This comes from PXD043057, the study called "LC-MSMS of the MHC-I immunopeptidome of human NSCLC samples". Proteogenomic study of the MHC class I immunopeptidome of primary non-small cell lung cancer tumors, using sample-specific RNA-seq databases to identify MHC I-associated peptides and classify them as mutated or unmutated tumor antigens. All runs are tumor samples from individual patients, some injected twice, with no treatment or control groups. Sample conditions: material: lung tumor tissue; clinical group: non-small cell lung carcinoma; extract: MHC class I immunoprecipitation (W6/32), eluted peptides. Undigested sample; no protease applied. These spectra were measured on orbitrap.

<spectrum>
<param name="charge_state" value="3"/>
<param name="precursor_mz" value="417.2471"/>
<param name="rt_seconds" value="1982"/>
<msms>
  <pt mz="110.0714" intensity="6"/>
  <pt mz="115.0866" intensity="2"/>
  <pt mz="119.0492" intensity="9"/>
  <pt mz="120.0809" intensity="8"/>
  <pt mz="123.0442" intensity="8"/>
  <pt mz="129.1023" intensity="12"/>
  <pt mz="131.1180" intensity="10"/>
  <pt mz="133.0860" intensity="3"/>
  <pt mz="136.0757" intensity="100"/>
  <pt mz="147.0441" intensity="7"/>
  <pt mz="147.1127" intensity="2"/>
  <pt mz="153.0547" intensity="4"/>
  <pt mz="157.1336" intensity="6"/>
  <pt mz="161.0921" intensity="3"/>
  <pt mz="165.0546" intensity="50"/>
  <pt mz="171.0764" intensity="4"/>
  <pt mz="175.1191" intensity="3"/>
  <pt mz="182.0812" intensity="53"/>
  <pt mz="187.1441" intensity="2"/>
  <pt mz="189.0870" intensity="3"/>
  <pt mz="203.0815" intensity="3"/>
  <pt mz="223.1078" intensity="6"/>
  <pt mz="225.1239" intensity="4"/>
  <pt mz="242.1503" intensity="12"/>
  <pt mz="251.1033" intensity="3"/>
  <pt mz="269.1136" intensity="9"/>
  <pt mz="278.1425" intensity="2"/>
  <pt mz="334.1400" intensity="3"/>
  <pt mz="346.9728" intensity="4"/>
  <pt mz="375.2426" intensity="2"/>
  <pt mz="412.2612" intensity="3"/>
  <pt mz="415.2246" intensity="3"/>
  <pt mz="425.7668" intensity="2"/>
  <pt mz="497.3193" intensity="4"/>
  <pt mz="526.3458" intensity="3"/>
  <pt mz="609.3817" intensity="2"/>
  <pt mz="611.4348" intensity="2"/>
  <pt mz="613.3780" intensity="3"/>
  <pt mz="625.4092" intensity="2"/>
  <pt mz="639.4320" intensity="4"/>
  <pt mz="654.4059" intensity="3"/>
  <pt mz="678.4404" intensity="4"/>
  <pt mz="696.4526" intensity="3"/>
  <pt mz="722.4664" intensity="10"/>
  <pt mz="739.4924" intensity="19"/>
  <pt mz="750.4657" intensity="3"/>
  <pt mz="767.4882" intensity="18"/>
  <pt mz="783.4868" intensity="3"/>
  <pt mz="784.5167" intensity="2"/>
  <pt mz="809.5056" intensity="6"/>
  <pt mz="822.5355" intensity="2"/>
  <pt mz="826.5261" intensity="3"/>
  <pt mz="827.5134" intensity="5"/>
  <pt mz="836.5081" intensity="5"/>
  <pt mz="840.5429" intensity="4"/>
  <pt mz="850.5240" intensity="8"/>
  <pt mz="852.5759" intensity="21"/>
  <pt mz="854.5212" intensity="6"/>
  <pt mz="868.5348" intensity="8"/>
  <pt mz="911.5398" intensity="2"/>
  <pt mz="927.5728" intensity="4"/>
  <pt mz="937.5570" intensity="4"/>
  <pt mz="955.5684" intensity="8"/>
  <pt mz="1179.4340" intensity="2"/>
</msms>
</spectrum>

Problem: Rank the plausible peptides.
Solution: IQVRKAAITSY, 0.95

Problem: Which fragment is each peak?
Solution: Y immonium at 136.0757, internal TS-CO at 161.0921, internal TS-H2O at 171.0764, y1+ at 182.0812, internal TS at 189.0870, b2-NH3+ at 225.1239, b2+ at 242.1503, y2-H2O+ at 251.1033, y2+ at 269.1136, b7-H2O++ at 375.2426, b4+ at 497.3193, b5+ at 625.4092, b6-H2O+ at 678.4404, b6+ at 696.4526, a7+ at 739.4924, b7-NH3+ at 750.4657, b7+ at 767.4882

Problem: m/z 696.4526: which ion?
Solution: The signal at m/z 696.4526 corresponds to b6+, namely the first 6 residues (IQVRKA), charge 1+.

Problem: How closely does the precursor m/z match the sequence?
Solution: Referenced to the computed m/z of 417.2470, the error is +0.4 ppm.